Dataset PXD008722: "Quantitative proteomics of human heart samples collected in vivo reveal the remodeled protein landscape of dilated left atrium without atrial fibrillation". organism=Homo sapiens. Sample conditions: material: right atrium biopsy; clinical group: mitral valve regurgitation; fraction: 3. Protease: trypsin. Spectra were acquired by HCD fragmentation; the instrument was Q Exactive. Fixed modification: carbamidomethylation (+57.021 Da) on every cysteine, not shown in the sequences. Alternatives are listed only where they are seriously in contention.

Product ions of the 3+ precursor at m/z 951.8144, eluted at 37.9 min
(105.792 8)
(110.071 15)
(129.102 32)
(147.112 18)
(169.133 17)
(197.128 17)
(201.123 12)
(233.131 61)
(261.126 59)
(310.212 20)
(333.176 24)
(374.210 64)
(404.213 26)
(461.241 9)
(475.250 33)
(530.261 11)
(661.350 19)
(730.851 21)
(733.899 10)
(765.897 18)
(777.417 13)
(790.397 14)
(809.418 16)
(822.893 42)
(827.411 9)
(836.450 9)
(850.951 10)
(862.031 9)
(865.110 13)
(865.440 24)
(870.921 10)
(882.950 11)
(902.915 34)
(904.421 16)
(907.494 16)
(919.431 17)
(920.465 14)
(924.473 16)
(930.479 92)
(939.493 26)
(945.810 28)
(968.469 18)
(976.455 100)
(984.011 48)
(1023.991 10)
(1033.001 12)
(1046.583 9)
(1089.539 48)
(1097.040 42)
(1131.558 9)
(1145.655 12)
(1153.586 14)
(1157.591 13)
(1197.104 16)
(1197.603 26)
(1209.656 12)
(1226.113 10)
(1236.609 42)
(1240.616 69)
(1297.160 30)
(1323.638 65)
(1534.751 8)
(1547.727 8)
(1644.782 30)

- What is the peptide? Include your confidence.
  M[+15.9949]LISSIKEKYPSHSFIGEESVAAGEK, firm, 99%

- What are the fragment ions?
  110.071	imm(H)
129.102	y1-18
147.112	y1
197.128	b2-64
201.123	internal IS
233.131	a2
261.126	b2
310.212	b3-64
333.176	y3
374.210	b3
404.213	y4
461.241	b4
475.250	y5
530.261	b5-18
661.350	b6
730.851	y14^2
765.897	b13^2
790.397	y8
809.418	b14^2
822.893	y16^2
827.411	y23^3
865.110	y24^3
865.440	y24^3 isotope
882.950	b15^2
904.421	y17^2
919.431	y9
930.479	b16-18^2
939.493	b16^2
945.810	prec-18^3
968.469	y18^2
976.455	y10
1023.991	y19-18^2
1033.001	y19^2
1046.583	b9
1089.539	y11
1097.040	b19^2
1131.558	b20-18^2
1145.655	b10-64
1153.586	y21^2
1197.104	y22^2
1197.603	y22^2 isotope
1209.656	b10
1236.609	y12
1240.616	y23^2
1297.160	y24^2
1323.638	y13
1547.727	y15
1644.782	y16